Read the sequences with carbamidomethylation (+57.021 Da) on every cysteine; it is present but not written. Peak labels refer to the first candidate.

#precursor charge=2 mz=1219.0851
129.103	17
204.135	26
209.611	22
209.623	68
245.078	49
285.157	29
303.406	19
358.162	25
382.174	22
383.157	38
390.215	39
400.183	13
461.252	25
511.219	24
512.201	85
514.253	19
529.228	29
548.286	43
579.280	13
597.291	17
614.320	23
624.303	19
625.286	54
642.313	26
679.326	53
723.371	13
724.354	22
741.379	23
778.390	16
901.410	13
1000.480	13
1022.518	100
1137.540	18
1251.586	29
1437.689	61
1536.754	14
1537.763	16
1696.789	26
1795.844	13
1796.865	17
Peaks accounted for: y(2) +GK 204.14, y(3) +W 390.22, y(4) +A 461.25, y(5) +S 548.29, y(6) +M 679.33, y(7) +V 778.39, y(9) +PF 1022.52, y(10) +D 1137.54, y(11) +N 1251.59, y(13) +SV 1437.69, y(14) +V 1536.75, y(15) +C 1696.79, y(16) +V 1795.84, b(3) +QGV 285.16, b(4) +D 400.18, b(5) +E 529.23, b(6) +I 642.31, b(7) +V 741.38, b(8) +C 901.41, b(9) +V 1000.48, y(1)-H2O 129.10, b(4)-H2O 382.17, b(4)-NH3 383.16, b(5)-H2O 511.22, b(5)-NH3 512.20, b(6)-H2O 624.30, b(6)-NH3 625.29, b(7)-H2O 723.37, b(7)-NH3 724.35, a(6) 614.32, int(DE) 245.08, int(DEI) 358.16, y(14) iso1 1537.76
Suggested sequence: QGVDEIVCVSVNDPFVMSAWGK
Posterior probability: 0.99
Elemental formula: C107H165N27O34S2; Monoisotopic mass: 2436.1454 Da; Error: +4.2 ppm; Share of listed intensity explained: 85%; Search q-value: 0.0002; Organism: Drosophila melanogaster; Observed mass: 2436.156 Da

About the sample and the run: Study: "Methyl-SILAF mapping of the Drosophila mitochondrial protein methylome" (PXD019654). The sample material stems from Drosophila melanogaster. Protease for the digest: trypsin. How were the ions fragmented? By HCD.